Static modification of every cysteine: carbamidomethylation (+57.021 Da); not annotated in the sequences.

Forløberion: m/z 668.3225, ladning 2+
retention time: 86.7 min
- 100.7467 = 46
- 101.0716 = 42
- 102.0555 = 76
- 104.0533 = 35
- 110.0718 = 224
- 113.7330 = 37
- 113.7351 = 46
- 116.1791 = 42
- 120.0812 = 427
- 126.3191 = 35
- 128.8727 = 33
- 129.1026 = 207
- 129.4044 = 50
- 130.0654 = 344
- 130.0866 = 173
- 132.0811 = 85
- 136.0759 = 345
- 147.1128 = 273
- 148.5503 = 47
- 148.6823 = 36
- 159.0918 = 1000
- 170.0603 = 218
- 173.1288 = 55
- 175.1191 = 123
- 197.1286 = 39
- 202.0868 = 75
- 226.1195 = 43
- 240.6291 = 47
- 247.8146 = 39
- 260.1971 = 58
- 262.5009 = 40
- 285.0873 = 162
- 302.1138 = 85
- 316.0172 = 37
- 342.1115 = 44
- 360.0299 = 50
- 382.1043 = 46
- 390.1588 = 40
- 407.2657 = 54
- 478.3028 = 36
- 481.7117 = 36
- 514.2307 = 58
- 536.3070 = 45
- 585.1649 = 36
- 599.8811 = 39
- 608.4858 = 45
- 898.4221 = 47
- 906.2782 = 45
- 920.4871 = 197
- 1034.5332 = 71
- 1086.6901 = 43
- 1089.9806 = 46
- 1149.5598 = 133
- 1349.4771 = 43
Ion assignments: {"y1 +K": 147.1128, "y2 +L": 260.1971, "y3 +F": 407.2657, "y4 +E": 536.3070, "y7 +PTW": 920.4871, "y8 +N": 1034.5332, "y9 +D": 1149.5598, "b2 +WD": 302.1138, "y1-H2O": 129.1026, "y1-NH3": 130.0866, "int PTWE": 514.2307, "immonium E": 102.0555, "immonium F": 120.0812, "immonium W": 159.0918}
Match: WDNPTWEFLK
Assignment confidence: 99%
Molecular formula: C65H86N14O17; Monoisotopic mass: 1334.6295 Da; Mass error: +0.7 ppm; Bonds covered: 7 of 9; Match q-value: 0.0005; Peptide ends: one end was not made by the enzyme

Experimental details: For digestion, trypsin was used. The instrument was Q Exactive.